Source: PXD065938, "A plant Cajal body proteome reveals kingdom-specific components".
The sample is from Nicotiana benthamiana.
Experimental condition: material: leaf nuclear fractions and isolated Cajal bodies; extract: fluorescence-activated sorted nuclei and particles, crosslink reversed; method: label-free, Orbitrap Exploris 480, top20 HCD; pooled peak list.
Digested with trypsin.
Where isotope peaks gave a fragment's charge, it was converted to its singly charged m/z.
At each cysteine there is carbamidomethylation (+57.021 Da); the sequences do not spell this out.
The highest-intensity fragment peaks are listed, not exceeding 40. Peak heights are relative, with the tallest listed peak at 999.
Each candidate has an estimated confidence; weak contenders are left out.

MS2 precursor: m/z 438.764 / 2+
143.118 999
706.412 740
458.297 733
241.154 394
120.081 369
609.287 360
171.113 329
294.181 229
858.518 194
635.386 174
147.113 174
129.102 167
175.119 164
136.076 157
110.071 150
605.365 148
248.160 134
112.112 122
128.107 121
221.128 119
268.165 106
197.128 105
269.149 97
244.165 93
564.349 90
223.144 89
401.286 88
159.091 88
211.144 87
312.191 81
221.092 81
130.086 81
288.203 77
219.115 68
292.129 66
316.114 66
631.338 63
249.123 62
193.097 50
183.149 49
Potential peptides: {"AVTFPLTK": "98%"}
PTMs: none | Chemical formula: C42H69N9O11 | Monoisotopic mass: 875.5117 Da | Bond coverage: 5 of 7 | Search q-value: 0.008 | Residues the ladder does not order: A1-V2, P5-L6
Matched peaks: 147.11 y(1)+, 248.16 y(2)+, 458.30 y(4)+, 605.37 y(5)+, 706.41 y(6)+, 171.11 b(2)+, 129.10 y(1)-H2O+, 130.09 y(1)-NH3+, 294.18 y(5)-H2O++, 143.12 a(2)+, 244.17 a(3)+, 183.15 internal PL-CO, 211.14 internal PL, 221.13 internal TF-CO, 249.12 internal TF, 312.19 internal PLT, 120.08 immonium F